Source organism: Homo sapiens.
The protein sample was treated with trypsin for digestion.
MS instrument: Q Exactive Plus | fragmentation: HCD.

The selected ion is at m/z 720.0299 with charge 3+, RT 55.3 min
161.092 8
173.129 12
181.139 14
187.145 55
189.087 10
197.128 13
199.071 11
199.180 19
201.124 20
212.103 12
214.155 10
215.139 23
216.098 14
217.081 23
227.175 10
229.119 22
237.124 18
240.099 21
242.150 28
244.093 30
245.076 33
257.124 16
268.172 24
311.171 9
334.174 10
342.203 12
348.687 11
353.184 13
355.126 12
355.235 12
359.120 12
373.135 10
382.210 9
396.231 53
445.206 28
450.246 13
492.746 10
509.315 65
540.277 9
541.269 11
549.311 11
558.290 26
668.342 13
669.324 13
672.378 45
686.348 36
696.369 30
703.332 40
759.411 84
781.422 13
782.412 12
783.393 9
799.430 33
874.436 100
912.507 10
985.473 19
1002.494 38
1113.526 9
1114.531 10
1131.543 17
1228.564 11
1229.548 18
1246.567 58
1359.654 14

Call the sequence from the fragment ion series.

The uncharged mass of the precursor at m/z 720.0299 (3+) is 2157.068 Da.

Stepping through the y ions from the C-terminus, beginning from water plus a proton (19.018):
y1 181.139: +162.121 = R(+6.02)
y2 268.172: +87.033 = S
y3 396.231: +128.059 = Q
y4 509.315: +113.084 = L/I
y5 672.378: +163.063 = Y
y6 759.411: +87.033 = S
y7 874.436: +115.025 = D
y8 1002.494: +128.058 = Q
y9 1131.543: +129.049 = E
y10 1246.567: +115.024 = D
y11 1359.654: +113.087 = L/I
How far from the last y ion to MH+? 798.42 = an unassigned stretch

The b series goes from the N-terminus, and its starting value is a proton (1.007):
b2 189.087: +188.080 = possibly G + M, or S + T (order not shown)
b4 445.206: +256.119 = possibly Q + Q
b5 558.290: +113.084 = L/I
b6 686.348: +128.058 = Q
b7 799.430: +113.082 = L/I

What the steps support is [gap 188.080][gap 256.119]LQLLDEQDSYLQSR[+6.0201]; they leave the rest open. L is written for L/I.

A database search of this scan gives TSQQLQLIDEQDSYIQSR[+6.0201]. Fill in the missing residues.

188.080 = TS (calculated 188.080)
256.119 = QQ (calculated 256.117)
Whole peptide: calculated 2157.065 Da, measured 2157.068.

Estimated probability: 99%
Annotated peaks: 874.436 (y7), 759.411 (y6), 509.315 (y4), 1246.567 (y10), 396.231 (y3), 672.378 (y5), 1002.494 (y8), 686.348 (b6), 245.076 (internal DE), 799.430 (b7), 244.093 (internal QD), 445.206 (b4), 242.150 (internal QL), 558.290 (b5), 268.172 (y2), 217.081 (internal DE-CO), 229.119 (internal ID), 201.124 (internal ID-CO), 199.180 (internal LI-CO), 985.473 (y8-NH3), 1229.548 (y10-NH3), 1131.543 (y9), 257.124 (internal QQ), 1359.654 (y11), 216.098 (internal SQ), 181.139 (y1), 781.422 (b7-H2O), 668.342 (b6-H2O), 669.324 (b6-NH3), 342.203 (internal LID), 782.412 (b7-NH3), 355.126 (internal DEQ-H2O), 355.235 (internal LQL), 1228.564 (y10-H2O), 227.175 (internal LI), 492.746 (y8-H2O++), 1114.531 (y9-H2O isotope), 373.135 (internal DEQ), 214.155 (internal QL-CO), 189.087 (b2), 540.277 (b5-H2O), 1113.526 (y9-H2O), 161.092 (a2)